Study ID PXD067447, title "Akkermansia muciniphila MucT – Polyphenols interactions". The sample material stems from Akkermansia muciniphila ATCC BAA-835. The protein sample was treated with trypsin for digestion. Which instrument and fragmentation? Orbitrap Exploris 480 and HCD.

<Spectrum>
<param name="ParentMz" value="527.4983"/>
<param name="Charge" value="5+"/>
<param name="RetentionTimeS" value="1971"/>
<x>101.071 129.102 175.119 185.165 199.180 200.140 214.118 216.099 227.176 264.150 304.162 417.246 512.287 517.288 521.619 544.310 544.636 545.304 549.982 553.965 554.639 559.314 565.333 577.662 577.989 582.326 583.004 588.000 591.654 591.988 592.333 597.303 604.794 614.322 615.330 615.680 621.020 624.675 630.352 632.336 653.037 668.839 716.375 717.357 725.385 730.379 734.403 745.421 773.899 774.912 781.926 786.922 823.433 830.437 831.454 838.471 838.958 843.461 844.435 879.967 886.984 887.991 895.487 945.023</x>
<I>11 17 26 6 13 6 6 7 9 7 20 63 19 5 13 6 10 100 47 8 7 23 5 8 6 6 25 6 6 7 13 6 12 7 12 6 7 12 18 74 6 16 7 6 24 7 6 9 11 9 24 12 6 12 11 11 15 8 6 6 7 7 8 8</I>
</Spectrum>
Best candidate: KGFNNTRFQDKILIVNLSQLER (very strong)
Modifications: none; Chemical formula: C117H193N35O34; Monoisotopic mass: 2632.4449 Da; Precursor error: +3.9 ppm; Share of listed intensity explained: 57%; Bond coverage: 12 of 21; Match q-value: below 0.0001; Taxon: Akkermansia muciniphila; Observed mass: 2632.455 Da
Labelled peaks: 175.12 -> y1 +R | 304.16 -> y2 +E | 417.25 -> y3 +L | 545.30 -> y4 +Q | 632.34 -> y5 +S | 745.42 -> y6 +L | 604.79 -> b10++ | 668.84 -> b11++ +K | 725.39 -> b12++ +I | 781.93 -> b13++ +L | 521.62 -> b13+++ | 838.47 -> b14++ +I | 559.31 -> b14+++ | 592.33 -> b15+++ +V | 945.02 -> b16++ +N | 630.35 -> b16+++ | 264.15 -> y4-H2O++ | 614.32 -> y5-H2O | 716.38 -> b12-H2O++ | 199.18 -> internal-IL-CO | 214.12 -> internal-VN | 216.10 -> internal-NT | 227.18 -> internal-IL | 101.07 -> immonium Q